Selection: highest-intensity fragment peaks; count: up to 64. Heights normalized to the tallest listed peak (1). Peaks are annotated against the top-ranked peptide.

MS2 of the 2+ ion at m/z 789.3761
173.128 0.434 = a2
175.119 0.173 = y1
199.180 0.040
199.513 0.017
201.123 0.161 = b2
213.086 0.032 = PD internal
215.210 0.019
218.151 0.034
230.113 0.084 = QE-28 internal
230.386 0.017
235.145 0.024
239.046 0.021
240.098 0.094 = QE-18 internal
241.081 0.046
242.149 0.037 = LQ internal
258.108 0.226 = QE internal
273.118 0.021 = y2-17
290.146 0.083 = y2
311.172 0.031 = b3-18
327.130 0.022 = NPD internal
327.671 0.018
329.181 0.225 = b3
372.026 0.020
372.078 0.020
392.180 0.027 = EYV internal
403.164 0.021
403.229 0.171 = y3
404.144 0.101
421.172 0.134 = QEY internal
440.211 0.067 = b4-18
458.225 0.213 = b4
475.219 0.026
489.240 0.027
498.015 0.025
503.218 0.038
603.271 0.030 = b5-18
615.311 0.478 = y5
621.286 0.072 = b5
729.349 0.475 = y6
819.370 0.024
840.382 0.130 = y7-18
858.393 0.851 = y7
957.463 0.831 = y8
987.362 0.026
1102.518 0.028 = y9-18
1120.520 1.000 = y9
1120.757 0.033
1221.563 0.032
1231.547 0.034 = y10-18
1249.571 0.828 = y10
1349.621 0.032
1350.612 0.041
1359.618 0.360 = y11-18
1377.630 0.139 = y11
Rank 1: SLQEYVENPDLDR
Assignment confidence: near certain, 99%
Not ruled out: none in contention
PTMs: none
Mass error: +0.5 ppm
Explained intensity: 91%
Bonds covered: 10 of 12
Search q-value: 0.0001
Protein: Serine/threonine-protein kinase/endoribonuclease IRE2 (ERN2, Q76MJ5)
Position in protein: 597-609
Neutral mass: 1576.738 Da
Residues the ladder does not order: S1-L2, P9-D10

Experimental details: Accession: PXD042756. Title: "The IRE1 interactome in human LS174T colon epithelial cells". The sample was sourced from Homo sapiens. Sample conditions: strain: LS174T; material: colon epithelial cell line. The protease here was trypsin. Instrument for these spectra: Q Exactive. The peak lists were processed by MaxQuant, which moves fragments of known charge to their 1+ m/z.